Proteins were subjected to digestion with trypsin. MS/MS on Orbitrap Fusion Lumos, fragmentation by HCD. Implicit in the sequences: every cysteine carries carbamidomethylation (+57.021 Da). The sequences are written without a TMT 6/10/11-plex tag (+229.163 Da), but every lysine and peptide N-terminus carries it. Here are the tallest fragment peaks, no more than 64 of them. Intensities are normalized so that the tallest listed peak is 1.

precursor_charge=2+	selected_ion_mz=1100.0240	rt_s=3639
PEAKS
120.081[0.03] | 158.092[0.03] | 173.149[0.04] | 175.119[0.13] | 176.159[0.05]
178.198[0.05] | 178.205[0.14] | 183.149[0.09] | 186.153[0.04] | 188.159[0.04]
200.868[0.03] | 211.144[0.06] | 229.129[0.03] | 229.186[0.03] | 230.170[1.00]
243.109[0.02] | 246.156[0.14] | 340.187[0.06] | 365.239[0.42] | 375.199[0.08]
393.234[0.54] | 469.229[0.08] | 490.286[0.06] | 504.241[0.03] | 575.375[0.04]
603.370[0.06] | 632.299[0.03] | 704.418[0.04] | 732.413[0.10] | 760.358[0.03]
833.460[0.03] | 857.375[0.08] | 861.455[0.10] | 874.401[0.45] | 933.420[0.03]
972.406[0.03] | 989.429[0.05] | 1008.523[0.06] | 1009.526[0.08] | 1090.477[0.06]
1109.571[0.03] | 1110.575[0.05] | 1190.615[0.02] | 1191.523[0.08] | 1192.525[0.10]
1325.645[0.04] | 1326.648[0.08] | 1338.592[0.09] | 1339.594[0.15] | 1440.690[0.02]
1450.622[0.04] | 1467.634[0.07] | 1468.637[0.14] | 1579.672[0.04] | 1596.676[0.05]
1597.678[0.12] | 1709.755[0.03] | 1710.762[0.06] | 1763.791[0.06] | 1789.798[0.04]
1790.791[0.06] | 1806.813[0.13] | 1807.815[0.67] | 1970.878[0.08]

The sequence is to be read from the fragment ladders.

The precursor ion at m/z 1100.0240 carries charge 2+, so its neutral mass is 2198.033 Da.

y-ion ladder, read starting at the C-terminus, from H2O plus a proton (19.018):
y1 175.119: +156.101 = R
y2 246.156: +71.037 = A
y3 375.199: +129.043 = E
y4 504.241: +129.042 = E
y5 632.299: +128.058 = Q
y6 760.358: +128.059 = Q
y7 874.401: +114.043 = N
y8 989.429: +115.028 = D
y9 1090.477: +101.048 = T
y10 1191.523: +101.046 = T
y11 1338.592: +147.069 = F
y12 1467.634: +129.042 = E
y13 1596.676: +129.042 = E
y14 1709.755: +113.079 = L/I
y15 1806.813: +97.058 = P
Spacing between the final y ion and MH+: 392.23 = Y with the terminal +229.16

b series read N-terminus first; origin at a proton (1.007):
b1 393.234: +392.227 = Y with the terminal +229.16
b2 490.286: +97.052 = P
b3 603.370: +113.084 = L/I
b4 732.413: +129.043 = E
b5 861.455: +129.042 = E
b6 1008.523: +147.068 = F
b7 1109.571: +101.048 = T
b9 1325.645: +216.074 = a gap consistent with D + T, or E + S

With a calculated mass of 2198.033 Da, YPLEEFTTDNQQEEAR is the matched peptide. The ladders do not distinguish L from I.

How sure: 99%
Marked peaks: 175.12: y_1, 246.16: y_2, 375.20: y_3, 504.24: y_4, 632.30: y_5, 760.36: y_6, 874.40: y_7, 989.43: y_8, 1090.48: y_9, 1191.52: y_10, 1338.59: y_11, 1467.63: y_12, 1596.68: y_13, 1709.76: y_14, 1806.81: y_15, 393.23: b_1, 490.29: b_2, 603.37: b_3, 732.41: b_4, 861.46: b_5, 1008.52: b_6, 1109.57: b_7, 1325.65: b_9, 158.09: y_1-NH3, 229.13: y_2-NH3, 857.38: y_7-NH3, 972.41: y_8-NH3, 1789.80: y_15-NH3, 1807.82: b_13-NH3, 365.24: a_1, 575.38: a_3, 704.42: a_4, 833.46: a_5, 183.15: internal-PL-CO, 211.14: internal-PL, 243.11: internal-NQ, 340.19: internal-PLE, 469.23: internal-PLEE, 120.08: immonium F, 230.17: intact tag, 1192.53: y_10 isotope, 1339.59: y_11 isotope, 1790.79: y_15-NH3 isotope